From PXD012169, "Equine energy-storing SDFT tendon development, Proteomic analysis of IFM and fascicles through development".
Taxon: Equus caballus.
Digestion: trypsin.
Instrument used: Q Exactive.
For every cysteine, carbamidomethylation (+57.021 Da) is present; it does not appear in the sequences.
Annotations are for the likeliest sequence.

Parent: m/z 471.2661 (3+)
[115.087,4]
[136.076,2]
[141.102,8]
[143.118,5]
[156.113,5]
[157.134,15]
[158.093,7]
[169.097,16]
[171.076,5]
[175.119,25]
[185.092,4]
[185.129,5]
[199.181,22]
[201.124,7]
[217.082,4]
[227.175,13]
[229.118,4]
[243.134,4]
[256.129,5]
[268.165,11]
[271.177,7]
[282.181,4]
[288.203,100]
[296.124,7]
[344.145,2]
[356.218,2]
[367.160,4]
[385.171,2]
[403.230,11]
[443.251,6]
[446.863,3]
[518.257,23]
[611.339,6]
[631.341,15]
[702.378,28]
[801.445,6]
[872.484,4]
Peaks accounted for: 175.119 y1 +R, 288.203 y2 +I, 403.230 y3 +D, 518.257 y4 +D, 631.341 y5 +L, 702.378 y6 +A, 801.445 y7 +V, 872.484 y8 +A, 227.175 b2 +LL, 356.218 b3 +E, 443.251 b4 +S, 611.339 b6 +PA, 158.093 y1-NH3, 271.177 y2-NH3, 199.181 a2, 141.102 int PA-CO, 157.134 int AL-CO, 169.097 int PA, 185.092 int SP, 185.129 int AL, 201.124 int LD-CO, 217.082 int ES, 229.118 int LD, 243.134 int LE, 256.129 int SPA, 268.165 int PAV, 344.145 int LDD, 385.171 int ESPA
Suggested sequence: LLESPAVALDDIR
Estimated probability: 99%
Could also be: none
Molecular formula: C62H106N16O21
Theoretical neutral mass: 1410.7718 Da
Matched intensity: 90%
Cleavages seen: 11 of 12
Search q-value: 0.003
Protein match: Cartilage intermediate layer protein 2 (CILP2, F7CCP9)
Protein positions: 1119-1131
Taxon: Equus caballus
Precursor neutral mass: 1410.776 Da
Order not fixed by the main ion series: none